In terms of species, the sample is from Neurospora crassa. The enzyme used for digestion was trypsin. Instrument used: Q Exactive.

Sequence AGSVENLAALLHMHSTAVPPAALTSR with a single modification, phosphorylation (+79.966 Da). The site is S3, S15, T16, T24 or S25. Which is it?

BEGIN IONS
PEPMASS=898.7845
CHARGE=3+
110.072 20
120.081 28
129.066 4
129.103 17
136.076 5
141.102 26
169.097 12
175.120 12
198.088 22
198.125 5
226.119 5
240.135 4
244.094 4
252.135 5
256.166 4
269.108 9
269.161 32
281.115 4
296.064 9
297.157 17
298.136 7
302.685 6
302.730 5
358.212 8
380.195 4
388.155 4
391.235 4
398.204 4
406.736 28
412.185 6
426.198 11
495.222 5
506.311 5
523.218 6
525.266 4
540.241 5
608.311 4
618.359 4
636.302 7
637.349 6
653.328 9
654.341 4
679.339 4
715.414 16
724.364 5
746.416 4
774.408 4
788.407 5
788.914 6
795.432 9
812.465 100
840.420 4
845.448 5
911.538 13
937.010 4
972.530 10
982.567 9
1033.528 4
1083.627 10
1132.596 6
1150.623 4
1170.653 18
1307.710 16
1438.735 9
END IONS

AGS(ph)VENLAALLHMHSTAVPPAALTSR, modified at S3. The ion evidence from y19(2+) at 972.530, y12 at 1170.653 and y13 at 1307.710 matches a modified S3 and not a modification on S15. With the modification on S3 there is a fit to y19(2+) at 972.530, y12 at 1170.653 and y13 at 1307.710; with it on T16 there is not. A modification at S3 accounts for y8(2+) at 406.736, y8 at 812.465 and y12 at 1170.653, whereas one at T24 does not.

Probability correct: 0.99
Fragment annotation:
  175.120 y1
  618.359 y6
  715.414 y7
  358.212 y7(2+)
  812.465 y8
  406.736 y8(2+)
  911.538 y9
  982.567 y10
  1083.627 y11
  1170.653 y12
  1307.710 y13
  1438.735 y14
  788.407 y15(2+)
  937.010 y18(2+)
  972.530 y19(2+)
  1150.623 y22(2+)
  129.066 b2
  296.064 b3
  795.432 y8-17
  198.088 b3-98
  297.157 b4-98
  426.198 b5-98
  540.241 b6-98
  653.328 b7-98
  724.364 b8-98
  141.102 int. PA-28
  169.097 int. PA
  240.135 int. PAA
  244.094 int. EN
  256.166 int. LAA
  269.108 int. HM
  110.072 H immonium
  788.914 y15(2+) iso1